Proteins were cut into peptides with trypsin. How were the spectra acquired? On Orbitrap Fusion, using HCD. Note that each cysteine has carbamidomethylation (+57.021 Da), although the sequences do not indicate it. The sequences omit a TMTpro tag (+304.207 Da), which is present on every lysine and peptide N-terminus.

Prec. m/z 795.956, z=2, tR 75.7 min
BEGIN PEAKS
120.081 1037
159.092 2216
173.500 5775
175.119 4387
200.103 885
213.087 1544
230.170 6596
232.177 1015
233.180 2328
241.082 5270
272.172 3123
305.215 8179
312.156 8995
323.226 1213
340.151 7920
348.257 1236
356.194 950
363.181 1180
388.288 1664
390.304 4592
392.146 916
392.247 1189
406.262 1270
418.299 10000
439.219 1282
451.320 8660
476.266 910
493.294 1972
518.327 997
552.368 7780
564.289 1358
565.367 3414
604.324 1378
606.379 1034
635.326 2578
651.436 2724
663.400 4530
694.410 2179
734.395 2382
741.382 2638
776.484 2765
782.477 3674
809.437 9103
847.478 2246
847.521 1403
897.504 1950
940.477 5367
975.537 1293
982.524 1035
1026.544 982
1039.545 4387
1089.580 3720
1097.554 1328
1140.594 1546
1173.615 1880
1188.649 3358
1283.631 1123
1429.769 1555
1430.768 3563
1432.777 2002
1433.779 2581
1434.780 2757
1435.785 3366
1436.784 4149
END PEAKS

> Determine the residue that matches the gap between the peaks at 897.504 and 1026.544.
Between the peaks lies a gap of 129.040, matching glutamate (E), for which the residue mass is 129.043.

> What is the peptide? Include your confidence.
- LFEDMVTK (confident)

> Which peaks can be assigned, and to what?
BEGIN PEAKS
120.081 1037 immonium F
159.092 2216 unassigned
173.500 5775 unassigned
175.119 4387 unassigned
200.103 885 unassigned
213.087 1544 unassigned
230.170 6596 unassigned
232.177 1015 unassigned
233.180 2328 unassigned
241.082 5270 unassigned
272.172 3123 unassigned
305.215 8179 tag ion
312.156 8995 unassigned
323.226 1213 unassigned
340.151 7920 unassigned
348.257 1236 unassigned
356.194 950 unassigned
363.181 1180 unassigned
388.288 1664 unassigned
390.304 4592 a1
392.146 916 internal FED
392.247 1189 unassigned
406.262 1270 unassigned
418.299 10000 b1
439.219 1282 unassigned
451.320 8660 y1
476.266 910 unassigned
493.294 1972 unassigned
518.327 997 unassigned
552.368 7780 y2
564.289 1358 unassigned
565.367 3414 b2
604.324 1378 unassigned
606.379 1034 unassigned
635.326 2578 unassigned
651.436 2724 y3
663.400 4530 unassigned
694.410 2179 b3
734.395 2382 unassigned
741.382 2638 unassigned
776.484 2765 unassigned
782.477 3674 y4
809.437 9103 b4
847.478 2246 unassigned
847.521 1403 unassigned
897.504 1950 y5
940.477 5367 b5
975.537 1293 unassigned
982.524 1035 unassigned
1026.544 982 y6
1039.545 4387 b6
1089.580 3720 unassigned
1097.554 1328 unassigned
1140.594 1546 b7
1173.615 1880 y7
1188.649 3358 unassigned
1283.631 1123 unassigned
1429.769 1555 unassigned
1430.768 3563 unassigned
1432.777 2002 unassigned
1433.779 2581 unassigned
1434.780 2757 unassigned
1435.785 3366 unassigned
1436.784 4149 unassigned
END PEAKS

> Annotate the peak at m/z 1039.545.
The signal at m/z 1039.545 corresponds to b6, namely the first 6 residues (LFEDMV), charge 1+.

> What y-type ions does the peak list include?
y1, y2, y3, y4, y5, y6 and y7.

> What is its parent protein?
F-box protein 41 (Fbxo41, A0A0G2K9A9), residues 844 to 851.